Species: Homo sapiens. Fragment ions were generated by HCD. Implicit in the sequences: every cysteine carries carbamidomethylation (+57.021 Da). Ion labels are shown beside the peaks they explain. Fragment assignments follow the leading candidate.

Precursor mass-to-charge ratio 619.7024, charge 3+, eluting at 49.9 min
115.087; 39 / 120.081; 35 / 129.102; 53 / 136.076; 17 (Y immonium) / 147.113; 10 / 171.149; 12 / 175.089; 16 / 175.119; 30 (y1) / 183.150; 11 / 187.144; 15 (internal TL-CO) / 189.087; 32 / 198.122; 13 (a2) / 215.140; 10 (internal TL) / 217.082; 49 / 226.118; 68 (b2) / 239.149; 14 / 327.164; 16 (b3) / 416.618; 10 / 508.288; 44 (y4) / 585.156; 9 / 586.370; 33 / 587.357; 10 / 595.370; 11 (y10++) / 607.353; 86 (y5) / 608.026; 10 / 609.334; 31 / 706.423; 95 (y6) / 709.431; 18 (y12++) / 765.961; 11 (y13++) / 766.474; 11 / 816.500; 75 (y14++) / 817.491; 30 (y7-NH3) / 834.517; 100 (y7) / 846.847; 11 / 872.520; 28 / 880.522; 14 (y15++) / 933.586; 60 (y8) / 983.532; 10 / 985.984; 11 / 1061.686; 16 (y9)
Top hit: PQTLLDQKVKVVYVAR
How sure: near certain, 99%
Alternative assignments: none in contention
Mods: none; Molecular formula: C85H145N23O23; Calculated mass: 1856.0884 Da; Observed mass: 1856.085 Da